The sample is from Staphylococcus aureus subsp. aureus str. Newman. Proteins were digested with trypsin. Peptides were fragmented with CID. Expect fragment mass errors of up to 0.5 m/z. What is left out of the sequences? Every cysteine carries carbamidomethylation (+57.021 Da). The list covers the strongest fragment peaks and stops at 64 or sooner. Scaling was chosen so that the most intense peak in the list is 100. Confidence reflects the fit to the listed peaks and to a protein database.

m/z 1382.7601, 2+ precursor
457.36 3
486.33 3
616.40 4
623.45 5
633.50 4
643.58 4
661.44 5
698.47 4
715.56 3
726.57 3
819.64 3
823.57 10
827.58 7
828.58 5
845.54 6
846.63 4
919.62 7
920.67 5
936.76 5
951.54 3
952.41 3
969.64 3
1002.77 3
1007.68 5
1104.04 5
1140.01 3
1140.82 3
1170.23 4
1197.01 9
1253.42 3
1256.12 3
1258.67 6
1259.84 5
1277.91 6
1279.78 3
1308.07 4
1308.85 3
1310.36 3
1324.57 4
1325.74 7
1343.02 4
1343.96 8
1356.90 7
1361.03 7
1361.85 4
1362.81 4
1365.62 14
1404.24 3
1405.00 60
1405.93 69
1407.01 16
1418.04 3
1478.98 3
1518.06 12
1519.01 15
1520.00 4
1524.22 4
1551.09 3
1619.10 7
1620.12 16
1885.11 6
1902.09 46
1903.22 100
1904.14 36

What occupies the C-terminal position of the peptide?
Lysine (K).

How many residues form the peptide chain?
It contains 24 residues.

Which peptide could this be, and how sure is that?
FIIWTTTPWTIPSNVAITVHPELK
Reliability: 99%

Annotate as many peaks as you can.
486.33: y(4); 623.45: y(5); 633.50: a(5); 643.58: b(5)-18; 661.44: b(5); 823.57: y(7); 845.54: b(7)-18; 846.63: b(7)-18+i; 919.62: y(8)-17; 920.67: y(8)-17+i; 936.76: y(8); 1007.68: y(9); 1343.02: b(11)-18; 1343.96: b(11)-17; 1361.03: b(11); 1361.85: b(11)+i; 1405.00: y(13); 1518.06: y(14); 1619.10: y(15); 1885.11: y(17)-17; 1902.09: y(17)

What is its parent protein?
Isoleucine--tRNA ligase (ileS, A6QG93), residues 227 to 250.

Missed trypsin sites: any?
No, none.